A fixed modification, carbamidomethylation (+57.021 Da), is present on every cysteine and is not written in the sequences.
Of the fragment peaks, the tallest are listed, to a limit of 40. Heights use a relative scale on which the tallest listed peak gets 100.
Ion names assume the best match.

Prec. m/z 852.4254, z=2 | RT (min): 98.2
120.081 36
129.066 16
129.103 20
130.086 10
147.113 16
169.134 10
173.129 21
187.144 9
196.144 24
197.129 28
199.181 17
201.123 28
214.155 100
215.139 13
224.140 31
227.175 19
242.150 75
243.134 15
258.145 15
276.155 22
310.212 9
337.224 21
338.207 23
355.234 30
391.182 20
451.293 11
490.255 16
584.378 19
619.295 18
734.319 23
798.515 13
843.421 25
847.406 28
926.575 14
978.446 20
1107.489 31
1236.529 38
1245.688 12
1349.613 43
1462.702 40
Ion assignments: y(1)-18 = 129.103, y(1)-17 = 130.086, y(1) = 147.113, internal II-28 = 199.181, a(2) = 214.155, internal LE-28 = 215.139, b(2)-18 = 224.140, internal II = 227.175, b(2) = 242.150, internal LE = 243.134, y(2)-18 = 258.145, y(2) = 276.155, b(3)-18 = 337.224, b(3)-17 = 338.207, b(3) = 355.234, y(3) = 391.182, b(4)-17 = 451.293, y(4) = 490.255, y(5) = 619.295, y(6) = 734.319, precursor-18^2+ = 843.421, y(7) = 847.406, y(8) = 978.446, y(9) = 1107.489, y(10) = 1236.529, y(11) = 1349.613, y(12) = 1462.702
Interpretation: QIILEEMLDEVDEK
Reliability: firm, 99%
Mods: none
Elemental formula: C73H122N16O28S
Error: +1.6 ppm
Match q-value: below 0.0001
Observed mass: 1702.836 Da

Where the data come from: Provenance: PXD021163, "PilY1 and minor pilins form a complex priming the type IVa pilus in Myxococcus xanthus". The analysed material came from Myxococcus xanthus DK 1622. Sample details: strain: DK1622 derivative. Digestion protease: trypsin. The spectra were recorded on Q Exactive.